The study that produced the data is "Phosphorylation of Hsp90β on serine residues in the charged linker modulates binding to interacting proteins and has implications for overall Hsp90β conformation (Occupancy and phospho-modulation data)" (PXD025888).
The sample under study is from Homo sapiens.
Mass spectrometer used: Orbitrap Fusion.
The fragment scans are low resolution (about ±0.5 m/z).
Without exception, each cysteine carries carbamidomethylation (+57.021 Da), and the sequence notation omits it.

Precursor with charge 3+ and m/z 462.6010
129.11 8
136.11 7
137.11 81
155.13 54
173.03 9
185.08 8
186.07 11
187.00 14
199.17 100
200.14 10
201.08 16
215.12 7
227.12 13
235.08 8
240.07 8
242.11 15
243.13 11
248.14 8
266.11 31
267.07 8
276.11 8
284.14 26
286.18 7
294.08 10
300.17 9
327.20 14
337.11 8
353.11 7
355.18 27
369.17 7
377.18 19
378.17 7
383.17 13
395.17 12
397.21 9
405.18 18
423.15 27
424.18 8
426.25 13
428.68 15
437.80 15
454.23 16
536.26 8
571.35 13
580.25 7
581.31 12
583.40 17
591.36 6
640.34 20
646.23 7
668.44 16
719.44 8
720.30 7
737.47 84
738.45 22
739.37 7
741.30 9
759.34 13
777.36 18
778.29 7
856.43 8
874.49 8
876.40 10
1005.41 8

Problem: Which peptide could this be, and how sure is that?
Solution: LIEGVHPGSLVEK(+8)
Assignment confidence: confident

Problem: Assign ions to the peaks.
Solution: y1-H2O (137.11), y1 (155.13), a2 (199.17), b2 (227.12), y2-H2O (266.11), y2 (284.14), y7++ (369.17), y3 (383.17), b4-H2O (395.17), y8-H2O++ (428.68), y8++ (437.80), y11-H2O++ (571.35), y11++ (580.25), y5 (583.40), y6 (640.34), y7-H2O (719.44), y7 (737.47), y7 M+1 (738.45), y8-H2O (856.43), y8 (874.49)

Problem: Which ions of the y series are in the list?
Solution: y1, y2, y3, y5, y6, y7, y8 and y11.

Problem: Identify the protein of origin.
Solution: Stromal interaction molecule 1 (STIM1, Q13586), residues 559 to 571.

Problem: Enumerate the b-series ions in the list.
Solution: b2.